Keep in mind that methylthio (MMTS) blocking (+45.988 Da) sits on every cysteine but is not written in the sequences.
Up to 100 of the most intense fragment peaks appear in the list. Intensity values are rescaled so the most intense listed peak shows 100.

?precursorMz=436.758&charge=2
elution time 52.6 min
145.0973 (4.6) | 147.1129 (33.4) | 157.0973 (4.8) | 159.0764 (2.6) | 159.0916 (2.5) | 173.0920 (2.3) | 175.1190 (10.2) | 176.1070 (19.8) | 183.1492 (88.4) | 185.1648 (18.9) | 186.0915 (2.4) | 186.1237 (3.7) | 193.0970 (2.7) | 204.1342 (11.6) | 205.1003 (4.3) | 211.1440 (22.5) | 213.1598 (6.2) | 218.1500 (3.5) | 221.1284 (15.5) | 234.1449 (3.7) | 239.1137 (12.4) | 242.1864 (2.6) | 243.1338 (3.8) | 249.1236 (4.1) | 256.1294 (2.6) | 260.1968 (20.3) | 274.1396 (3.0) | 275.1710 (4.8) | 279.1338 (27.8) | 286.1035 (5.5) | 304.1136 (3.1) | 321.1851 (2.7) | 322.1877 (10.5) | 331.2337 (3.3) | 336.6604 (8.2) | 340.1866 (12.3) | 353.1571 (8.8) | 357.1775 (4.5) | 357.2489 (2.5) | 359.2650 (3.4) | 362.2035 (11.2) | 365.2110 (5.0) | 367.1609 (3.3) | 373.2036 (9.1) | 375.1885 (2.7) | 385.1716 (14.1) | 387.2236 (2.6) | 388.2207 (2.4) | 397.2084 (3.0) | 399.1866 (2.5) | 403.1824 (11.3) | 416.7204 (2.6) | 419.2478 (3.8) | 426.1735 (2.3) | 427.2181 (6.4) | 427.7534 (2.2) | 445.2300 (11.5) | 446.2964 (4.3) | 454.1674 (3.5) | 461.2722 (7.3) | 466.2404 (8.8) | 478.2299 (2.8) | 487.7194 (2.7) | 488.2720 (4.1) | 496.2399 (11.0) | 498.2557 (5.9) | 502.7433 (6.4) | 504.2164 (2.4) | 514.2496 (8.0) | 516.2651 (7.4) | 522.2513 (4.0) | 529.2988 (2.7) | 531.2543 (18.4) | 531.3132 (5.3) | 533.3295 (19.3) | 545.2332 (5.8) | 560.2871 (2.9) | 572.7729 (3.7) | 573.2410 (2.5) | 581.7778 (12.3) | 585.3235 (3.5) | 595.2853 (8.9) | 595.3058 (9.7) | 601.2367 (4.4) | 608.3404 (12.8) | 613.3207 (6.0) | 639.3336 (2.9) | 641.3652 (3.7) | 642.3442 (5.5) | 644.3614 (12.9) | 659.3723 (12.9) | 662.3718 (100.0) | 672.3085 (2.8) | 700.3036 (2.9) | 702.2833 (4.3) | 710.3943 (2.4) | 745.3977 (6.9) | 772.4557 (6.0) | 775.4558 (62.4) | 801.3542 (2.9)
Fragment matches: 147.1129 y1, 183.1492 a2, 185.1648 VI-CO internal, 211.1440 b2, 213.1598 VI internal, 242.1864 y2-H2O, 243.1338 IE internal, 256.1294 SSV-H2O internal, 260.1968 y2, 274.1396 SSV internal, 286.1035 ESS-H2O internal, 304.1136 ESS internal, 340.1866 b3, 359.2650 y3, 387.2236 SSVI internal, 403.1824 ESSV internal, 427.2181 b4, 427.7534 p-H2O++, 446.2964 y4, 496.2399 b5-H2O, 514.2496 b5, 533.3295 y5, 585.3235 a6, 595.3058 b6-H2O, 613.3207 b6, 644.3614 y6-H2O, 662.3718 y6, 775.4558 y7
Peptide: PIESSVIK 99%
Modifications: none
Elemental formula: C39H69N9O13
Share of listed intensity explained: 52%

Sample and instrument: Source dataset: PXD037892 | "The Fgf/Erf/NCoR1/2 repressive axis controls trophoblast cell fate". The specimen is from Mus musculus. Sample details: strain: TSGFP trophoblast stem cell line; material: trophoblast stem cells; genotype: Tbl1x-3xFlag overexpression; treatment: PD0325901; dose: 3 µM; extract: anti-FLAG co-immunoprecipitation of nuclear extract, on-bead digest; method: Orbitrap Fusion Lumos. Digested with trypsin. The fragments were produced by HCD.